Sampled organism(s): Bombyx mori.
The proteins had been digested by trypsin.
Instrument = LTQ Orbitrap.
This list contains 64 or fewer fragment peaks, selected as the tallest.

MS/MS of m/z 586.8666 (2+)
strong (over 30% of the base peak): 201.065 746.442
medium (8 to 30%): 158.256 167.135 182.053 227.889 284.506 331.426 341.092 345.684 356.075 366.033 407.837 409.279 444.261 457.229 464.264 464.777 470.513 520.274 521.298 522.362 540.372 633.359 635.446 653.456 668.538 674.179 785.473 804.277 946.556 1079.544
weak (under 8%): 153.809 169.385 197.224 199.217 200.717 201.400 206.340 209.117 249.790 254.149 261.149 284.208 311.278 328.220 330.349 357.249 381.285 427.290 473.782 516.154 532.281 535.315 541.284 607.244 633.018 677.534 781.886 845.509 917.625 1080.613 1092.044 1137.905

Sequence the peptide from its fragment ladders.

Neutral precursor mass: 1171.719 Da, from m/z 586.8666 at charge 2+.

The y ladder begins at 19.018 (water plus a proton) and is read from the C-terminus:
y(n) 520.274: +501.256 = an unresolved gap
y(n) 633.359: +113.085 = L/I
y(n) 746.442: +113.083 = L/I
y(n) 845.509: +99.067 = V
y(n) 946.556: +101.047 = T
The gap from the last y ion to the whole peptide (MH+) is 226.17, which corresponds to maybe L/I + L/I

b ions: N-terminus first, starting mass one proton (1.007):
b(n) 328.220: +327.213 = an unresolved gap
b(n) 427.290: +99.070 = V
b(n) 540.372: +113.082 = L/I
b(n) 653.456: +113.084 = L/I
(MH+ - H2O) less the final b ion: 501.26 = an unresolved gap

The steps fix [226.17 Da]TVLL[501.256 Da], where a mass stands for residues that they leave open. Mass does not tell L from I, so L stands for either.

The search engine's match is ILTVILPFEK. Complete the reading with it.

226.17: IL, 226.168 by calculation
501.256: PFEK, 501.259 by calculation
The whole peptide comes to 1171.722 Da, against 1171.719 measured.

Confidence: very high
Identified fragments:
m/z 328.220: b3
m/z 409.279: b4-H2O
m/z 427.290: b4
m/z 464.777: y8-H2O++
m/z 473.782: y8++
m/z 520.274: y4
m/z 522.362: b5-H2O
m/z 540.372: b5
m/z 633.359: y5
m/z 635.446: b6-H2O
m/z 653.456: b6
m/z 746.442: y6
m/z 845.509: y7
m/z 946.556: y8